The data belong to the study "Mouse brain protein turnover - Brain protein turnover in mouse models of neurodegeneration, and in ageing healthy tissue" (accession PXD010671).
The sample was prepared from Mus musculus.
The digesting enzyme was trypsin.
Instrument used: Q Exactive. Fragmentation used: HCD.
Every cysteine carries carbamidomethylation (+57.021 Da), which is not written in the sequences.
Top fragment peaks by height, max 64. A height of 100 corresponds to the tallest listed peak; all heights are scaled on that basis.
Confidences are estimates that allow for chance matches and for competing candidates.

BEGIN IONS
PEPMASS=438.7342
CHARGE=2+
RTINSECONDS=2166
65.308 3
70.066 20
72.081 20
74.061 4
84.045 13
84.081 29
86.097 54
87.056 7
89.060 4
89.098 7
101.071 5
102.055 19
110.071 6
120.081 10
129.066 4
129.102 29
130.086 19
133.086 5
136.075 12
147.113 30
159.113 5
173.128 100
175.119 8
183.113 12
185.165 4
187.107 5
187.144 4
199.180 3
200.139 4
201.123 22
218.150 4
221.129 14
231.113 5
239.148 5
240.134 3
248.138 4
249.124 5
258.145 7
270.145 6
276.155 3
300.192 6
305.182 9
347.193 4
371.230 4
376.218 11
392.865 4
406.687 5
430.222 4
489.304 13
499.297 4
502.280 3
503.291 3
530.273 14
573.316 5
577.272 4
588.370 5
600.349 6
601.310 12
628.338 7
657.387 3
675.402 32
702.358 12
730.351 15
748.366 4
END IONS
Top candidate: RLMEAEK
Chance of being right: 60%
Not ruled out: other - 40%
Observed mass: 875.454 Da
Identified fragments: L/I immonium = 86.097 | y1 = 147.113 | y1-H2O = 129.102 | K-NH3 immonium = 84.081 | y1-NH3 = 130.086 | E immonium = 102.055 | b6 = 730.351 | b4 = 530.273 | E-H2O immonium = 84.045 | b5 = 601.310 | a6 = 702.358 | y2-H2O = 258.145 | a5 = 573.316 | y3 = 347.193 | precursor-NH3++ = 430.222 | a4 = 502.280 | y2 = 276.155